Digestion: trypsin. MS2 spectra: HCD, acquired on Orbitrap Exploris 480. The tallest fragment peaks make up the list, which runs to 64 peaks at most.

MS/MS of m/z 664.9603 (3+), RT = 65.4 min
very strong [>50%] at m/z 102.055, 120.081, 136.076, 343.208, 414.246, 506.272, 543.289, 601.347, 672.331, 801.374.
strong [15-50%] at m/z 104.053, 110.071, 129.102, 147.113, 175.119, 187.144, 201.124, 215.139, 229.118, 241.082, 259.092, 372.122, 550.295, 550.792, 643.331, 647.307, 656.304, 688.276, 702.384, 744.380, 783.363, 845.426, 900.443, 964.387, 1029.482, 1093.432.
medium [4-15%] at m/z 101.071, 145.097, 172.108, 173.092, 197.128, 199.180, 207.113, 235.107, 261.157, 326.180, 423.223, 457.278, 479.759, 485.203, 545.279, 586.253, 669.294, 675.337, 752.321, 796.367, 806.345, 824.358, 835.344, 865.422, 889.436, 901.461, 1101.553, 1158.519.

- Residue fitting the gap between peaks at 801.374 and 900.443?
  A gap of 99.069 fits valine (V), residue mass 99.068.

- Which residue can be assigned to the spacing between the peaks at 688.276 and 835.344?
  Peak-to-peak difference 147.068; matches phenylalanine (F), residue mass 147.068.

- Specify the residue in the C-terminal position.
  Arginine, i.e. R.

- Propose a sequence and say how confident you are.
  * ITEDNDFEEVEEEAPAR (0.99)

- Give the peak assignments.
  801.37 [y7], 102.06 [imm(E)], 672.33 [y6], 343.21 [y3], 414.25 [y4], 543.29 [y5], 120.08 [imm(F)], 175.12 [y1], 1093.43 [b9], 259.09 [internal EE], 900.44 [y8], 688.28 [b6], 201.12 [internal EV-28], 783.36 [y7-18], 229.12 [internal EV], 241.08 [internal EE-18], 964.39 [b8], 187.14 [a2], 215.14 [b2], 1029.48 [y9], 835.34 [b7], 326.18 [y3-17], 172.11 [y3^2+], 197.13 [b2-18], 1158.52 [y10]